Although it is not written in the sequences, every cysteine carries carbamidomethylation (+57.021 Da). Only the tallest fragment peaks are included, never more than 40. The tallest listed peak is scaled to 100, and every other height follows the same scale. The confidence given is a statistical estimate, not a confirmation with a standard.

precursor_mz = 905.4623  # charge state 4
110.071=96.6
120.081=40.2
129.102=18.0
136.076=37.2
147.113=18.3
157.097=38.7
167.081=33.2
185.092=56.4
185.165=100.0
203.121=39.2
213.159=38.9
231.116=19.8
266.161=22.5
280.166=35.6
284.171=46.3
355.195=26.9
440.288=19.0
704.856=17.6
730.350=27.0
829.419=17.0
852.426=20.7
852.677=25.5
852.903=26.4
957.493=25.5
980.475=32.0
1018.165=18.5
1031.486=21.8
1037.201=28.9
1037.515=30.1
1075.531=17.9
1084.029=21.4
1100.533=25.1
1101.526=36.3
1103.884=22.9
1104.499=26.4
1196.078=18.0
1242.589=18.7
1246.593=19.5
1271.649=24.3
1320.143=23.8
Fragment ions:
ion	m/z
a2	185.165
imm H	110.071
internal PS	185.092
y2	284.171
imm F	120.081
internal MV-CO	203.121
b2	213.159
internal PS-CO	157.097
internal PS-H2O	167.081
y27^3+	980.475
y6	730.350
internal PSLG	355.195
y32^4+ isotope	852.677
y8	957.493
y11	1271.649
y24^2+	1320.143
y31^3+	1103.884
y2-H2O	266.161
y20^2+	1084.029
y32^4+	852.426
internal MV	231.116
y23^2+	1246.593
y28^3+	1018.165
y1	147.113
y22^2+	1196.078
y1-H2O	129.102
y20-NH3^2+	1075.531
y12^2+	704.856
y7	829.419
Assignment: VLPSLGISNVFTSHADLSGISN(deam)HSNIQVSEMVHK, probability 75%; else anything else, probability 25%
Precursor neutral mass: 3617.820 Da

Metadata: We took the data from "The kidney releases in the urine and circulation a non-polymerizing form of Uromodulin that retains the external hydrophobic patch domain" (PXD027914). The sample comes from Homo sapiens. Conditions of this sample: material: urine; method: Orbitrap Exploris 480, FAIMS 3 compensation voltages, 180 min gradient. Proteins were cut into peptides with trypsin. The peptide ions were fragmented by HCD.